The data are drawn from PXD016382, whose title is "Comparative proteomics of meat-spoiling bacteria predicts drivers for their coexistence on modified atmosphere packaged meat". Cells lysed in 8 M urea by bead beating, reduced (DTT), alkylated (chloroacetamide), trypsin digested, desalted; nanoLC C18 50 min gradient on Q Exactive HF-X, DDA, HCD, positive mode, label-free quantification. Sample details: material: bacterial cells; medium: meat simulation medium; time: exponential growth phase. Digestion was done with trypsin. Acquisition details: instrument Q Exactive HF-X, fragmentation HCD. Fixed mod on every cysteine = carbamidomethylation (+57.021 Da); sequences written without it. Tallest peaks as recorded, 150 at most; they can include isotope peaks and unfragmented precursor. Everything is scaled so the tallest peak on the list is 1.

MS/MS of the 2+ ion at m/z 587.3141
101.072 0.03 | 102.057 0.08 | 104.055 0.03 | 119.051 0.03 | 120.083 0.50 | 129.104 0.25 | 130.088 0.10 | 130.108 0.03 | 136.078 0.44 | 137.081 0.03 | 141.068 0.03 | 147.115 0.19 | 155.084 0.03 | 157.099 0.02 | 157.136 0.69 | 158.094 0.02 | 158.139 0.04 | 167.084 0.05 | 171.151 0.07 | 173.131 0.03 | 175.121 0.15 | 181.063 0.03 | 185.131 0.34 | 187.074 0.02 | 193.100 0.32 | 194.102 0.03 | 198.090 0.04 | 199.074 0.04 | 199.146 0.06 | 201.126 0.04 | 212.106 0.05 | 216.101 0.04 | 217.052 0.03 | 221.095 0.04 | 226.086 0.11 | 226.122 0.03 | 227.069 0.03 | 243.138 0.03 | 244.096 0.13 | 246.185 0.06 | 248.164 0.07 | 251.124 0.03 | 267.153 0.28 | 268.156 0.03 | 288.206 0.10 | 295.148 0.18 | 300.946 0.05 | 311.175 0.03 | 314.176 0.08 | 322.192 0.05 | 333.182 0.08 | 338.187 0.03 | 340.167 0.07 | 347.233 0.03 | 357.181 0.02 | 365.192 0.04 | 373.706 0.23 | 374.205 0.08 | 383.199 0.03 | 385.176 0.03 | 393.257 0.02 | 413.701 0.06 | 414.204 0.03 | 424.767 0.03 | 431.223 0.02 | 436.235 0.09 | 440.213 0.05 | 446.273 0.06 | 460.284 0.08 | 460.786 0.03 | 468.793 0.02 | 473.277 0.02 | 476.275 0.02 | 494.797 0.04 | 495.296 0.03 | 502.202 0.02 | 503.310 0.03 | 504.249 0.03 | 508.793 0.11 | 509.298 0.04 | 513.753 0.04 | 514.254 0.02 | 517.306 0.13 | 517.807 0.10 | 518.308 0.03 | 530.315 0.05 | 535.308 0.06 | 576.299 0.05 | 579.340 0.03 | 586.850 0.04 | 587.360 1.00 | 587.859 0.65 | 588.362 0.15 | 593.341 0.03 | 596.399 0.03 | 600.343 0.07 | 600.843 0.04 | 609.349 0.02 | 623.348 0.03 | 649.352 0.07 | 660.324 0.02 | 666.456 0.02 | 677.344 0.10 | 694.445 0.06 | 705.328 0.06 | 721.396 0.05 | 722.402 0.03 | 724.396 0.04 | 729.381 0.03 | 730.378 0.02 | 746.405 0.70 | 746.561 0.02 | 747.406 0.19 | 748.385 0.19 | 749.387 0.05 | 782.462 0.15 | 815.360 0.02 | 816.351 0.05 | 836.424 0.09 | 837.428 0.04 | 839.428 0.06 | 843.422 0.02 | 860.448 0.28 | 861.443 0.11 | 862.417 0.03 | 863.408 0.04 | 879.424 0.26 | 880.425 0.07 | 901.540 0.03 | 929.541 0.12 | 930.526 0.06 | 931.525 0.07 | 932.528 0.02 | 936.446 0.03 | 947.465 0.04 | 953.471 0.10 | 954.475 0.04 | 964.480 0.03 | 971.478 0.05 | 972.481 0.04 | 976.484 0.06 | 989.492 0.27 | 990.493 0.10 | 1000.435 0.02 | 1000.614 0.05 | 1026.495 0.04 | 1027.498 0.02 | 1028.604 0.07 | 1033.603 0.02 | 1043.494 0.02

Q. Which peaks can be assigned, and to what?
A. y1 +R at 175.121, y2 +F at 322.192, y3 +N at 436.235, y4 +V at 535.308, y5 +N at 649.352, y6 +P at 746.405, y6²⁺ at 373.706, y7 +N at 860.448, y8 +E at 989.492, b2 +AI at 185.131, b3 +E at 314.176, y1-NH3 at 158.094, y6-NH3 at 729.381, y6-NH3²⁺ at 365.192, y7-NH3 at 843.422, y8-H2O at 971.478, a2 at 157.136, int. PNV at 311.175, int. IEN at 357.181, imm(E) at 102.057, imm(F) at 120.083, a2 isotope at 158.139, y6²⁺ isotope at 374.205, y6-NH3 isotope at 730.378, y6 isotope at 747.406, y8-H2O isotope at 972.481, y8 isotope at 990.493

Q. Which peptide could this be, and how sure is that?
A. AIENPNVNFR
Assignment confidence: secure, 99%
Other possibilities: -
Probably co-isolated: RAGKPLAPGANPSYQDGAFLGEK [z=4] - y1 at 147.115, y3 at 333.182, y5 at 593.341, b7 at 694.445, y7 at 721.396, y8 at 836.424, y9 at 964.480, b11 at 1033.603